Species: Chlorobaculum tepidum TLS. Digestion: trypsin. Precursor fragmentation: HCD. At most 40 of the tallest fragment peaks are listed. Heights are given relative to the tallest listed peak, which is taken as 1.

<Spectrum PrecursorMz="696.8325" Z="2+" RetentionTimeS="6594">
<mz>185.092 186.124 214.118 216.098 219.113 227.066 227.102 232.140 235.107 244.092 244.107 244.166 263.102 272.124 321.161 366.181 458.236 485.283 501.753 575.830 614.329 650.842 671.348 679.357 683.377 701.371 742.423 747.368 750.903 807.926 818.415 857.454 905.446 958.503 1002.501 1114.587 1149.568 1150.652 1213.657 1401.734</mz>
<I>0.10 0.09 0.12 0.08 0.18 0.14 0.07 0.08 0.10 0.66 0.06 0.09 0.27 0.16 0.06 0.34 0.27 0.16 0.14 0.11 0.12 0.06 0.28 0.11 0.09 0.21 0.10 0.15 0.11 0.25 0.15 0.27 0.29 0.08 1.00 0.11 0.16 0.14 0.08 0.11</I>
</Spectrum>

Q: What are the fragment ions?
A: 185.09 int PS, 214.12 int GGV, 216.10 a2, 227.07 b2-NH3, 227.10 int PE, 232.14 y2, 235.11 int SF, 244.09 b2, 458.24 y4, 501.75 y10^2, 614.33 y6, 671.35 y7, 818.42 y8, 905.45 y9, 1002.50 y10, 1149.57 y11

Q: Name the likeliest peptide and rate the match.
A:
1. DQFPSFGGVPEGR [high]
Probable co-eluting peptide: FDLVNVTSVEKDKEPNVR (3+), giving 263.10 b2, 485.28 y4, 742.42 y6, 1114.59 y9, 1213.66 y10, 1401.73 y12